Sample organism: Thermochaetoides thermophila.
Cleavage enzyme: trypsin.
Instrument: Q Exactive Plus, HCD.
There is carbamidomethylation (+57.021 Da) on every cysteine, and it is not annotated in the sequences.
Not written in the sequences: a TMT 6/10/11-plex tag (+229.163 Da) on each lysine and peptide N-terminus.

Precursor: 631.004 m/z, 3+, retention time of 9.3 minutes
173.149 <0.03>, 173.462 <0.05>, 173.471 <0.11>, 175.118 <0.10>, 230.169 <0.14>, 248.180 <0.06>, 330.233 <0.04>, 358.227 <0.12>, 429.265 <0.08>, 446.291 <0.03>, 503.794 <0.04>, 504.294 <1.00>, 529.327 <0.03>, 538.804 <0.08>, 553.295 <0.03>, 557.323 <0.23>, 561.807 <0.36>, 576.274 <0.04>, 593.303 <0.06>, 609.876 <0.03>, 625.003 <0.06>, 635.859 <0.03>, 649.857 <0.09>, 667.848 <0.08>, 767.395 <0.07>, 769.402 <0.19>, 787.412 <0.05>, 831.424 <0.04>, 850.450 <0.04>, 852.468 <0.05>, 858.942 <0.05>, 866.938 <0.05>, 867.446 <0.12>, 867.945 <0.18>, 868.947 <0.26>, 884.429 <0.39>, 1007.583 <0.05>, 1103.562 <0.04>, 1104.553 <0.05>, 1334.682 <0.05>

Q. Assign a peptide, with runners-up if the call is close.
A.
1. QAQPDN(+0.98)GKPYSAR: 0.99

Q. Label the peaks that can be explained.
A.
- y1, 175.118
- intact tag, 230.169
- a1, 330.233
- b1, 358.227
- b2, 429.265
- y7(2+), 504.294
- a3, 529.327
- y8-NH3(2+), 553.295
- b3, 557.323
- y8(2+), 561.807
- y5-NH3, 576.274
- y5, 593.303
- prec-H2O(3+), 625.003
- b8(2+), 649.857
- y10(2+), 667.848
- y12(2+), 767.395
- b5, 769.402
- b12(2+), 858.942
- b6, 884.429
- y7, 1007.583
- y10, 1334.682

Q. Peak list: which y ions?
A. y1, y5, y7, y8, y10 and y12.

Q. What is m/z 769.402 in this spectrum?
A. The identity of the m/z 769.402 peak is b5: the first 5 residues (QAQPD), charge 1+.

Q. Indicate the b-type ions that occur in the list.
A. b1, b2, b3, b5, b6, b8 and b12.

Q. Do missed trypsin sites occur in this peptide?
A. No, none.